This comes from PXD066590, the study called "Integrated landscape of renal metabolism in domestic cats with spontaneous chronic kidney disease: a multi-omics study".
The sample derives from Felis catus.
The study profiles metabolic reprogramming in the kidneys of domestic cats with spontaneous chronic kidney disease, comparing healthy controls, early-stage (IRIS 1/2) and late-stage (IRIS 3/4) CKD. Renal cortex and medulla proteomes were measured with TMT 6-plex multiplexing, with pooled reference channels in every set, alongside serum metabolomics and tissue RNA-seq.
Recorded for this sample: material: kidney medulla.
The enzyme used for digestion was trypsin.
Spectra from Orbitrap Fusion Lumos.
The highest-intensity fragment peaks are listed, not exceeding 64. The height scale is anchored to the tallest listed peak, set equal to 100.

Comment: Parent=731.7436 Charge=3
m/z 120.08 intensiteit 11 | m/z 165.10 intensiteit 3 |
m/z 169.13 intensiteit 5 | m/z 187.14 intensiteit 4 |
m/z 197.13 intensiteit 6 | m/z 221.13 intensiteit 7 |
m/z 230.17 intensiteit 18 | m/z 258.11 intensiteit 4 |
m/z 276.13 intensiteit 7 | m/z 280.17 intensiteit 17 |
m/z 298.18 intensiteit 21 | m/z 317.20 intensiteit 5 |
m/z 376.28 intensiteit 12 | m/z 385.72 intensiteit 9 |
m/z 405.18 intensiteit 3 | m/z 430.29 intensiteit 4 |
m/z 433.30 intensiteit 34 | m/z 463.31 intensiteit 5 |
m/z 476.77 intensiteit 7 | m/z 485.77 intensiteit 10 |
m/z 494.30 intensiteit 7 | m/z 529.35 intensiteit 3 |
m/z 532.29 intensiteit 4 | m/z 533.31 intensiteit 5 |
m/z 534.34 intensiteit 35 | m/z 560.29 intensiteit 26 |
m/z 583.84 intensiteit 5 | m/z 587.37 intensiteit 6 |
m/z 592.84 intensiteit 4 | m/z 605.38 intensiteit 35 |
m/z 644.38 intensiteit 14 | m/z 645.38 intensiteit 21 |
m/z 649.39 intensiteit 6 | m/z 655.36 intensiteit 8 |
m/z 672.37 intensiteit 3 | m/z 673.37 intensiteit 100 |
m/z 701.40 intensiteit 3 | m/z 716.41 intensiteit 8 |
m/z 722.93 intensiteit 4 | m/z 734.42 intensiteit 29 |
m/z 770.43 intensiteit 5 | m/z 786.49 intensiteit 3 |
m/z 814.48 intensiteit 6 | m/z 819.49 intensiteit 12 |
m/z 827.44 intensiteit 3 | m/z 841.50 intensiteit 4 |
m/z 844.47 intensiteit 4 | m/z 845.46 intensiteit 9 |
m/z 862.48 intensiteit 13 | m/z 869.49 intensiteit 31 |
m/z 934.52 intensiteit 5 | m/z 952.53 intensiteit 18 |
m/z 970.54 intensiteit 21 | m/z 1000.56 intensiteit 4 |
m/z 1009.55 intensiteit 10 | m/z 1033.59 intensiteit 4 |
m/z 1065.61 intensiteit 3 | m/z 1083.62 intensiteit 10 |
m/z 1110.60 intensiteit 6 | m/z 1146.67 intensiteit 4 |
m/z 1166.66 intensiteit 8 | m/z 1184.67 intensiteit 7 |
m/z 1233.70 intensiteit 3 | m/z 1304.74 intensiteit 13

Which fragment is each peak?
ion	m/z
y1	376.28
y2	433.30
y3	534.34
y4	605.38
y5	734.42
y6	862.48
y7	1009.55
y8	1110.60
b4	560.29
b5	673.37
b6	770.43
b7	869.49
b8	970.54
b9	1083.62
b10	1184.67
y4-18	587.37
y5-18	716.41
y6-18	844.47
y6-17	845.46
b5-18	655.36
b8-18	952.53
b9-18	1065.61
b10-18	1166.66
a4	532.29
a5	645.38
a7	841.50
PV-28 internal	169.13
PV internal	197.13
QE internal	258.11
FQ internal	276.13
SIP-18 internal	280.17
SIP internal	298.18
FQE internal	405.18
imm F	120.08
cleaved tag	230.17

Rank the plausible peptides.
* (+229.16)-EGGSIPVTLTFQEATGK(+229.16) (prob. 0.99)